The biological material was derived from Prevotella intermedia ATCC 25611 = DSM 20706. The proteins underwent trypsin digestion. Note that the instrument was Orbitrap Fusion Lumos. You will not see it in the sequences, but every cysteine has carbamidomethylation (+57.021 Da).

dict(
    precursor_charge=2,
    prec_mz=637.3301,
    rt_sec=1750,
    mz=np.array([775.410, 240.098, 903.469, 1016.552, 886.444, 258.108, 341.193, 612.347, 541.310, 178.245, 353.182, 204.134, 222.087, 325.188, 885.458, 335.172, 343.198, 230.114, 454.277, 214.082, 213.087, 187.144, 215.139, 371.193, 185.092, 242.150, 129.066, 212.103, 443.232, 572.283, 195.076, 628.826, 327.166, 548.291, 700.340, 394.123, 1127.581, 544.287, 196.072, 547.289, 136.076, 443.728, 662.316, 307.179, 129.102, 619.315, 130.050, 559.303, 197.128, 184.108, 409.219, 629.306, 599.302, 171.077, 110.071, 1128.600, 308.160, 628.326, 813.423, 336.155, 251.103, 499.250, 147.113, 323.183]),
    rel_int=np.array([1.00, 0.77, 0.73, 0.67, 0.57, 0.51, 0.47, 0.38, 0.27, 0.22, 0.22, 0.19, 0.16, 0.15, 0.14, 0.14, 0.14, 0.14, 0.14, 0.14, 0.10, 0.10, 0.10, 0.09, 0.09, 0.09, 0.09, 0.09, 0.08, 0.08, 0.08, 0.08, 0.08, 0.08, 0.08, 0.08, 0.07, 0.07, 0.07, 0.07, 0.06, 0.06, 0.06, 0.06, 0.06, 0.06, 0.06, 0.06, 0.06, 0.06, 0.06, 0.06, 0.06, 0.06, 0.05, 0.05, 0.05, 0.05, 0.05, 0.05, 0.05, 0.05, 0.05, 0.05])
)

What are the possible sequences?
[Acetyl]-NTLQYASLHGK
Reliability: highly likely

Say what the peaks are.
110.071  imm(H)
129.066  a1
129.102  y1-H2O
136.076  imm(Y)
147.113  y1
187.144  internal TL-CO
197.128  internal TL-H2O
204.134  y2
215.139  internal TL
230.114  a2
240.098  b2-H2O
242.150  internal LQ
258.108  b2
323.183  y3-H2O
341.193  y3
343.198  a3
353.182  b3-H2O
371.193  b3
409.219  internal ASLH
443.232  y8-H2O++
443.728  y8-NH3++
454.277  y4
499.250  b4
541.310  y5
559.303  y10++
612.347  y6
628.326  p-H2O++
628.826  p-H2O++ isotope
662.316  b5
775.410  y7
885.458  y8-H2O
886.444  y8-NH3
903.469  y8
1016.552  y9